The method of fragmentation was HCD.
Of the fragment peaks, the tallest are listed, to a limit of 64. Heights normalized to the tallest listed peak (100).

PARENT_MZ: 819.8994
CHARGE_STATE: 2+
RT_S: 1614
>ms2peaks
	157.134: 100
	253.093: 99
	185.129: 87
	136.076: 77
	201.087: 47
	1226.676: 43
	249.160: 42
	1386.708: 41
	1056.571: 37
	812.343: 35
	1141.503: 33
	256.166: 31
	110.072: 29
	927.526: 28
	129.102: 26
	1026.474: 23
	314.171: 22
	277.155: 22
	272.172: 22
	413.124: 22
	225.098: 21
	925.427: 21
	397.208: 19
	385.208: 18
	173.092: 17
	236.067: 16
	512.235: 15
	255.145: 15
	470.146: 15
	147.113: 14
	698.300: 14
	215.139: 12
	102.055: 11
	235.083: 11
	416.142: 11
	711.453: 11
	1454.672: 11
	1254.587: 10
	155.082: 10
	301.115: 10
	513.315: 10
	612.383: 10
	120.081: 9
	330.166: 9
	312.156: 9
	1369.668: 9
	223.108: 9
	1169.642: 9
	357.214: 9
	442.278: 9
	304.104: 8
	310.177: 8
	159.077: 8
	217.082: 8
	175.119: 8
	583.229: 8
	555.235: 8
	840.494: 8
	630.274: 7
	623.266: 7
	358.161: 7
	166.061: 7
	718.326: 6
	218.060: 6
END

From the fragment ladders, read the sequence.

The precursor has m/z 819.8994 and charge 2+, which gives a neutral mass of 1637.784 Da.

y series from the C-terminal end, starting value H2O + H+ (19.018):
y1 175.119: +156.101 = R
y2 272.172: +97.053 = P
y4 442.278: +170.106 = maybe A + V, or G + L/I; order not shown
y5 513.315: +71.037 = A
y6 612.383: +99.068 = V
y7 711.453: +99.070 = V
y8 840.494: +129.041 = E
y9 927.526: +87.032 = S
y10 1056.571: +129.045 = E
y12 1226.676: +170.105 = maybe A + V, or G + L/I; order not shown
y13 1386.708: +160.032 = C(+57.02)
From: last y ion; to: whole peptide (MH+); difference: 252.08 = maybe D + H; order not shown

b-ion series, N-terminus onward, starting at 1.007 (a proton):
b2 253.093: +252.086 = maybe D + H; order not shown
b3 413.124: +160.031 = C(+57.02)
b4 470.146: +57.022 = G
b5 583.229: +113.083 = L/I

These singly charged ions give only part of the sequence: {252.086}C[Carbamidomethyl]GLESEVVA{170.106}PR. Each L may be isoleucine.

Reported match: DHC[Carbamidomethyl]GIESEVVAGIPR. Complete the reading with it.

DH accounts for the 252.086 gap (calc. 252.086).
GI accounts for the 170.106 gap (calc. 170.106).
Calculated mass 1637.783 Da; observed 1637.784 Da.

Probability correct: 0.99
Marked peaks:
175.119,y1
272.172,y2
442.278,y4
513.315,y5
612.383,y6
711.453,y7
840.494,y8
927.526,y9
1056.571,y10
1226.676,y12
1386.708,y13
253.093,b2
413.124,b3
470.146,b4
583.229,b5
255.145,y2-NH3
1369.668,y13-NH3
235.083,b2-H2O
225.098,a2
555.235,a5
312.156,internal-IES-H2O
330.166,internal-IES
102.055,immonium E
110.072,immonium H